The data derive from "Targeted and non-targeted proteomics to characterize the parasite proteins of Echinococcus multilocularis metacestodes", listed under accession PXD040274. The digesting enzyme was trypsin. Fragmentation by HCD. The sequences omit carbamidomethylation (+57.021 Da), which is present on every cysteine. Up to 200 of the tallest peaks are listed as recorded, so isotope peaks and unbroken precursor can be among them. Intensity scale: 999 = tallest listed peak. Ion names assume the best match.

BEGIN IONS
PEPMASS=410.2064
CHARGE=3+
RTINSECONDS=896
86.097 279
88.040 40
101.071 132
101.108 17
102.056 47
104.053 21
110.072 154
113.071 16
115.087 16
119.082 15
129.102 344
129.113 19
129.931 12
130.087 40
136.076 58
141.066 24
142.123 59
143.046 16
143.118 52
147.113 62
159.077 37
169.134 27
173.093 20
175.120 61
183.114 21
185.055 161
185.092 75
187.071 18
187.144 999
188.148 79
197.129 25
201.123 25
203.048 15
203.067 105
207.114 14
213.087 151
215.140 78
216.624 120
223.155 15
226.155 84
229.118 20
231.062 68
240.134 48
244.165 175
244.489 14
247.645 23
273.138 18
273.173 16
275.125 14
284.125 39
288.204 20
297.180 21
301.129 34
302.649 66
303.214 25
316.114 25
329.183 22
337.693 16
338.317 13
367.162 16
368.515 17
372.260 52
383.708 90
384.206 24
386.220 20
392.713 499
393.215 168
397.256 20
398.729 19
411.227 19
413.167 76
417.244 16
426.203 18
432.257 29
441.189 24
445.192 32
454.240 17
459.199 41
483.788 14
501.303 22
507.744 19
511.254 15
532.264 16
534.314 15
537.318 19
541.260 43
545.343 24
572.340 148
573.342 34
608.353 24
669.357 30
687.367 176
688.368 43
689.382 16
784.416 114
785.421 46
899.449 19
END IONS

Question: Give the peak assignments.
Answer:
86.10,immonium L/I
88.04,immonium D
101.11,immonium K
102.06,immonium E
129.10,y1-H2O
130.09,y1-NH3
147.11,y1
159.08,int(DA-CO)
185.09,int(DP-CO)
187.07,int(DA)
187.14,a2
188.15,a2 M+1
197.13,b2-H2O
201.12,int(ID-CO)
203.07,int(DD-CO)
213.09,int(DP)
215.14,b2
226.16,y2-H2O
229.12,int(ID)
231.06,int(DD)
244.17,y2
284.13,int(PDA)
316.11,int(DAE)
329.18,int(AEK)
372.26,y3
383.71,y7-H2O++
384.21,y7-H2O++ M+1
392.71,y7++
393.22,y7++ M+1
413.17,int(PDAE)
445.19,b4
501.30,y4
507.74,y9++
541.26,int(PDAEK)
572.34,y5
573.34,y5 M+1
669.36,y6-H2O
687.37,y6
688.37,y6 M+1
784.42,y7
785.42,y7 M+1
899.45,y8

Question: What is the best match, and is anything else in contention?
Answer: TIDDPDAEKPK
Probability correct: 99%
Lower-ranked matches: none

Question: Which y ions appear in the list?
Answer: y1, y2, y3, y4, y5, y6, y7, y8 and y9.

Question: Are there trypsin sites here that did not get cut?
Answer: No missed sites.

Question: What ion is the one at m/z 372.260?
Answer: That's y3 at m/z 372.260, in other words the last 3 residues (KPK), charge 1+.